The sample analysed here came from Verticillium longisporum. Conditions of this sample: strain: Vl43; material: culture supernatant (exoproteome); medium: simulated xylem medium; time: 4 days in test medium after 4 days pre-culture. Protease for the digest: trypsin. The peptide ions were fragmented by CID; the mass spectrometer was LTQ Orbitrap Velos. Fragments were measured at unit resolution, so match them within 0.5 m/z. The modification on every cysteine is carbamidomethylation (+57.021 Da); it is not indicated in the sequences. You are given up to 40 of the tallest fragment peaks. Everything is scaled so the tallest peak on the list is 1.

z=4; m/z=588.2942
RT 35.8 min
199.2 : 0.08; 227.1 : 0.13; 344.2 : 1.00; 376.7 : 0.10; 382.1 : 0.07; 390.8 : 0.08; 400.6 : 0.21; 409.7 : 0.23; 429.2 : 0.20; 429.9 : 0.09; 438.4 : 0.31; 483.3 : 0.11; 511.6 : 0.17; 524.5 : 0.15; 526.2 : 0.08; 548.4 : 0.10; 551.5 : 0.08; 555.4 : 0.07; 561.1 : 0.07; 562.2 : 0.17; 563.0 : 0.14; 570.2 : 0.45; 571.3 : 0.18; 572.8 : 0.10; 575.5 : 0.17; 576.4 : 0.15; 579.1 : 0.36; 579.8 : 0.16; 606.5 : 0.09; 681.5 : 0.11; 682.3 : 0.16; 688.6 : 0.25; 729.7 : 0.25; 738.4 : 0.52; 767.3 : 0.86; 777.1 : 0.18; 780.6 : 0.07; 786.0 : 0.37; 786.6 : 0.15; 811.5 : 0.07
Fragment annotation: 606.5 = y5, 409.7 = y7(2+), 438.4 = y8(2+), 786.0 = y14(2+), 524.5 = y14(3+), 780.6 = b7, 390.8 = b7(2+), 738.4 = b13(2+), 767.3 = b14(2+), 688.6 = b19(3+), 777.1 = y14-18(2+)
Leading candidate: VNHDSINPIRDTLGPN[Deamidated]GNM[Oxidation]IR
Confidence: fair, 65%
Other candidates: VNHDSINPIRDTLGPNGN[Deamidated]M[Oxidation]IR [speculative, 5%]
Localization is not certain.
Neutral mass: 2349.148 Da